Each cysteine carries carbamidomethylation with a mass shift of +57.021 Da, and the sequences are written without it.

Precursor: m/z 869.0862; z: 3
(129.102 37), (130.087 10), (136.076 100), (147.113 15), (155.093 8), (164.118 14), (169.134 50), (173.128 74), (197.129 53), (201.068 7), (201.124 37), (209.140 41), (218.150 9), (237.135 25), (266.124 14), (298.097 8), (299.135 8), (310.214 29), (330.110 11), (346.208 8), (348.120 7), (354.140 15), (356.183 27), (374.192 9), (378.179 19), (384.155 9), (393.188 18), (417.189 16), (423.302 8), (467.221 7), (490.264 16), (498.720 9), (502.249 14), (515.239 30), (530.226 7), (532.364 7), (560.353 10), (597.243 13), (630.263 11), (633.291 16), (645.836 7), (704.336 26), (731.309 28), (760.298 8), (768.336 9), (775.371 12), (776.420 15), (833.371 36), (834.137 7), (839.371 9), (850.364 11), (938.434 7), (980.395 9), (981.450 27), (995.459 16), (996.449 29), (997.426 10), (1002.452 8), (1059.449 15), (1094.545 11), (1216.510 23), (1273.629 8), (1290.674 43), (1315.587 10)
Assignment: HVHQMAEYYGVPVILHTDHCAK (0.99)
PTMs: only the fixed ones; Mass error: +0.1 ppm; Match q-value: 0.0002; Protein match: Fructose-bisphosphate aldolase (fbaA, B4EUH9); Position in protein: 93-114; Taxon: Proteus mirabilis; Cleavage: one end was not made by the enzyme
Fragment matches:
147.113 y1
218.150 y2
378.179 y3
515.239 y4
630.263 y5
731.309 y6
981.450 y8
1094.545 y9
1290.674 y11
645.836 y11²⁺
237.135 b2
374.192 b3
502.249 b4
633.291 b5
704.336 b6
833.371 b7
417.189 b7²⁺
996.449 b8
498.720 b8²⁺
1216.510 b10
1315.587 b11
129.102 y1-H2O
130.087 y1-NH3
201.124 y2-NH3
850.364 y7-H2O
1273.629 y11-NH3
356.183 b3-H2O
209.140 a2
169.134 internal VP-CO
197.129 internal VP
266.124 internal HQ
298.097 internal HC
310.214 internal PVI
354.140 internal HTD
384.155 internal YYG
467.221 internal LHTD
560.353 internal PVILH
136.076 imm. Y

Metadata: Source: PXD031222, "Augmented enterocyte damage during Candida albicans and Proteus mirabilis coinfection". Species listed for the study: Candida albicans and Proteus mirabilis HI4320. The sample: strain: HI4320; medium: KBM cell culture medium; treatment: none (unconditioned medium); time: 5 h. Proteolytic enzyme: trypsin. The mass spectrometer used for acquisition was Q Exactive HF.